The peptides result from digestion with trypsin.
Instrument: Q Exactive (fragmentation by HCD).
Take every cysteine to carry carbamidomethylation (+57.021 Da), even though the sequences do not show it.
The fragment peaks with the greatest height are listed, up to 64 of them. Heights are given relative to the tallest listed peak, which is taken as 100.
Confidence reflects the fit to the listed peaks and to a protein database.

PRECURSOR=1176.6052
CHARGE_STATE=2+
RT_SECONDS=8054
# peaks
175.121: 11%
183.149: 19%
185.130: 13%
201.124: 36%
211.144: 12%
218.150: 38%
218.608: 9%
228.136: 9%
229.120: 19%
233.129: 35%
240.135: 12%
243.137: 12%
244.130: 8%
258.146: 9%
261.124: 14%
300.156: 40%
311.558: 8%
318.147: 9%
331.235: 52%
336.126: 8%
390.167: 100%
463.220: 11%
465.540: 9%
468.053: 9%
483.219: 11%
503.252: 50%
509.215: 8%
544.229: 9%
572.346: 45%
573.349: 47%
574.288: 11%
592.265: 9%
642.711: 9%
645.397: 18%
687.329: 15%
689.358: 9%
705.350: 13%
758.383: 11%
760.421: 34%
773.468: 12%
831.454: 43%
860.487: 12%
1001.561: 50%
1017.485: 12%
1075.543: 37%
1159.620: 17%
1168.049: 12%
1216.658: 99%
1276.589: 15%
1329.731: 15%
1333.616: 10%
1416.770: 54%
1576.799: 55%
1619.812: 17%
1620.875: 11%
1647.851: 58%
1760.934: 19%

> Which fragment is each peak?
internal IA at 185.13, y2-NH3 at 201.12, y2 at 218.15, internal PY-CO at 233.13, internal EI at 243.14, internal PY at 261.12, b3 at 300.16, y3 at 331.24, internal PYE at 390.17, b4 at 463.22, internal PYEI at 503.25, internal PYEIA at 574.29, b5 at 592.27, y6 at 645.40, b6-H2O at 687.33, b6 at 705.35, b7-H2O at 758.38, y7 at 760.42, y8 at 831.45, y10 at 1001.56, y20(2+) at 1075.54, y12 at 1216.66, y13 at 1329.73, b12-H2O at 1333.62, y14 at 1416.77, y15 at 1576.80, y16 at 1647.85, y17 at 1760.93

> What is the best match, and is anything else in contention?
TTPYEIACSISQGLADNTVIAK (prob. 99%)

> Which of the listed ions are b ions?
b3, b4, b5 and b6.